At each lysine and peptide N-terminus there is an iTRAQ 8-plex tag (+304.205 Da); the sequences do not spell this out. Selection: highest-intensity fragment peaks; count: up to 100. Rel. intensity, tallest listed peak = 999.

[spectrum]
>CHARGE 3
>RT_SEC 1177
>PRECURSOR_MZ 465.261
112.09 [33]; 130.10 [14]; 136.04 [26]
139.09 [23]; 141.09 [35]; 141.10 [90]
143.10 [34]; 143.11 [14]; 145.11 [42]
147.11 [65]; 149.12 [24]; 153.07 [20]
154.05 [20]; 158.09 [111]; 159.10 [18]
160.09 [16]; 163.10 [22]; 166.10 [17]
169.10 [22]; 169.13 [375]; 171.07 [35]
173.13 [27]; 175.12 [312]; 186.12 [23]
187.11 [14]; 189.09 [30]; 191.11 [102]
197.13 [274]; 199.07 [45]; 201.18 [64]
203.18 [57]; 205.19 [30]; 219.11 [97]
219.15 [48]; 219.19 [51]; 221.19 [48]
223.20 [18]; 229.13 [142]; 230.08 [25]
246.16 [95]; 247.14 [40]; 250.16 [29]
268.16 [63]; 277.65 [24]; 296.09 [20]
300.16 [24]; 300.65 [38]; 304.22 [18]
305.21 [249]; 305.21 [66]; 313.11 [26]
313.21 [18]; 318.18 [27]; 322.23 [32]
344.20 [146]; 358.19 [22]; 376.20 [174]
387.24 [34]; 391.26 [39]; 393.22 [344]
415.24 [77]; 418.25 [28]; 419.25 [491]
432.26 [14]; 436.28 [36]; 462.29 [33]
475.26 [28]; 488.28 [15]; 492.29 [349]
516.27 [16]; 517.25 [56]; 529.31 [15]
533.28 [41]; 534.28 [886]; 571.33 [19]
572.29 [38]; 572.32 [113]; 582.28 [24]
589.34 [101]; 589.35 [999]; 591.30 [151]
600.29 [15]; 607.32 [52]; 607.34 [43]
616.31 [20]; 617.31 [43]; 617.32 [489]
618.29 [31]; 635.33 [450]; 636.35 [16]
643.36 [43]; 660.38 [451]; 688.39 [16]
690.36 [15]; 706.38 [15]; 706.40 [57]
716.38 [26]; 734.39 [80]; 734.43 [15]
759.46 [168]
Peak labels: y(1) +R (175.12); y(2) +A (246.16); y(3) +F (393.22); y(4) +V (492.29); y(5) +P (589.35); y(6) +A (660.38); y(7) +V (759.46); b(1) +N (419.25); b(2) +D (534.28); b(3) +T (635.33); b(4) +V (734.39); y(1)-17 (158.09); y(2)-17 (229.13); y(3)-17 (376.20); y(4)-17 (475.26); y(5)-17 (572.32); y(6)-17 (643.36); b(2)-18 (516.27); b(2)-17 (517.25); b(3)-18 (617.32); b(4)-18 (716.38); a(1) (391.26); a(3) (607.34); a(4) (706.40); internal AP-28 (141.10); internal AP (169.10); internal PV-28 (169.13); internal PV (197.13); internal FA (219.11); internal VF-28 (219.15); internal VF (247.14); internal VAP (268.16); internal VFA (318.18); internal PVF (344.20); internal APVF (415.24); immonium R-17 (112.09)
Best match: NDTVAPVFAR
P(correct): 99%
Chemical formula: C55[13C]7H100N17[15N]O18
Monoisotopic mass: 1392.7668 Da
Protein match: Dinitrogenase iron-molybdenum cofactor (TEU_10215, A0A097QW52)
Residues: 13-22
Taxon: Thermococcus eurythermalis
Measured neutral mass: 1392.761 Da
Order taken from the database: none

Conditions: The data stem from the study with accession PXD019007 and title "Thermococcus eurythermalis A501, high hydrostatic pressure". Species sampled: Thermococcus eurythermalis. Quantitative proteomics of the hyperthermophilic, piezophilic archaeon Thermococcus eurythermalis A501 under extreme stresses, here high hydrostatic pressure. Cells grown at 40 MPa (at 85°C and 95°C) were compared with the optimal condition (85°C, pH 7, 2.3% NaCl, 10 MPa), using quadruplicate cultures and 8-plex iTRAQ labelling. Cells lysed in urea/thiourea/CHAPS, reduced, alkylated, acetone precipitated, trypsin digested, 8-plex iTRAQ labelled, pooled, SCX fractionated into 20 fractions; nano-LC C18 35 min gradient, TripleTOF 5600 IDA. Enzyme: trypsin. Analysis was carried out on TripleTOF 5600.